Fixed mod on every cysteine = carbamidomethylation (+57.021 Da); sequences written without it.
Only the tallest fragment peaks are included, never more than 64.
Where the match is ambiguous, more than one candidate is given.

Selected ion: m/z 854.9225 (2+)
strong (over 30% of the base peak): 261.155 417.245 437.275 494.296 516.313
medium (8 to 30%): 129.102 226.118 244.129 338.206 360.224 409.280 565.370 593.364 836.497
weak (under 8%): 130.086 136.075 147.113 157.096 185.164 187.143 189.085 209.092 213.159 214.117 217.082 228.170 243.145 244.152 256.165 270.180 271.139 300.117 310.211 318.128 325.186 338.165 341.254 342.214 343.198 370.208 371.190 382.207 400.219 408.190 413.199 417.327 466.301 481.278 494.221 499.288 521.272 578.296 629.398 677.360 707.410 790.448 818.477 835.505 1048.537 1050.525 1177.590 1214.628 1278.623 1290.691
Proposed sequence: SETITEEELVGLM(ox)NK [very strong]
Calculated monoisotopic mass: 1707.8237 Da | Mass error: +4.0 ppm | Explained intensity: 27% | Bonds covered: 11 of 14 | Observed mass: 1707.830 Da
Fragment assignments: 147.113 y1; 261.155 y2; 408.190 y3; 521.272 y4; 578.296 y5; 677.360 y6; 790.448 y7; 1048.537 y9; 1278.623 y11; 217.082 b2; 318.128 b3; 129.102 y1-H2O; 130.086 y1-NH3; 243.145 y2-H2O; 244.129 y2-NH3; 1214.628 y11-CH4SO; 300.117 b3-H2O; 413.199 b4-H2O; 189.085 a2; 270.180 int. LVG

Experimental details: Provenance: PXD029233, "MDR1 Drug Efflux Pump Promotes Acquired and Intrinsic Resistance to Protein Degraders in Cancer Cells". The sample is from Homo sapiens. Recorded for this sample: strain: SUM159; material: cancer cells; resistance: MZ1-resistant; extract: total proteome. Protein digestion was performed with trypsin. Fragmented by HCD.